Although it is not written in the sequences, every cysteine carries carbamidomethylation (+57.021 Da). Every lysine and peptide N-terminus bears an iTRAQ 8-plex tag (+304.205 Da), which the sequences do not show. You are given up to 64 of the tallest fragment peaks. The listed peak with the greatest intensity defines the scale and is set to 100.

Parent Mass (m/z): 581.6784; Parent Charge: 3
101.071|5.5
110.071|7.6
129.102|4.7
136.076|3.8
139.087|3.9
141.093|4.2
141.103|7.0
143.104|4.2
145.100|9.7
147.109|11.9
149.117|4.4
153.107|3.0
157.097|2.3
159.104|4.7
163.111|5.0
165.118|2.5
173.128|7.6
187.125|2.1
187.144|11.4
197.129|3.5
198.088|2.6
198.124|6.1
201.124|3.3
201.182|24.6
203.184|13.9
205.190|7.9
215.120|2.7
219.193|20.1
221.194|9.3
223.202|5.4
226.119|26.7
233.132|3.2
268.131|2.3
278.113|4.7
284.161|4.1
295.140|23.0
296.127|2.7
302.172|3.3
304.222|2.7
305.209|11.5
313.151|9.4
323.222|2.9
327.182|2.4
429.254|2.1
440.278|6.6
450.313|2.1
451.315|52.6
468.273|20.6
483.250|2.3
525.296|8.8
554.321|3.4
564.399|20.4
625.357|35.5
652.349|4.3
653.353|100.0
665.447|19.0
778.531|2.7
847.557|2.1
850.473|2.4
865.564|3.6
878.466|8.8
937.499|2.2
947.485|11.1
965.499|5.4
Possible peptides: {"YGGAPQSLTLK": "high, 99%"}
PTMs: only the fixed ones
Molecular formula: C65[13C]14H131N19[15N]2O22
Intensity explained: 66%
Bond coverage: 8 of 10
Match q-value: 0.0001
Measured neutral mass: 1742.013 Da
Residues whose order the peaks leave open: G3-A4, P5-Q6
Matched peaks:
  451.315 y1
  564.399 y2
  665.447 y3
  778.531 y4
  865.564 y5
  468.273 b1
  525.296 b2
  653.353 b4
  878.466 b6
  965.499 b7
  847.557 y5-H2O
  947.485 b7-H2O
  440.278 a1
  554.321 a3
  625.357 a4
  850.473 a6
  937.499 a7
  173.128 internal-SL-CO
  198.124 internal-PQ-CO
  201.124 internal-SL
  226.119 internal-PQ
  284.161 internal-SLT-H2O
  295.140 internal-PQS-H2O
  302.172 internal-SLT
  313.151 internal-PQS
  101.071 imm. Q
  136.076 imm. Y
  305.209 tag ion

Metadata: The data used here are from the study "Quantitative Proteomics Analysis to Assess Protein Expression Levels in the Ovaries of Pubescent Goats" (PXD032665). Species of origin: Capra hircus. Recorded for this sample: strain: Anhui white goat; material: ovary; itraq mix: prepubertal and pubertal ovaries. The protease used was trypsin. Analysis was carried out on Q Exactive HF.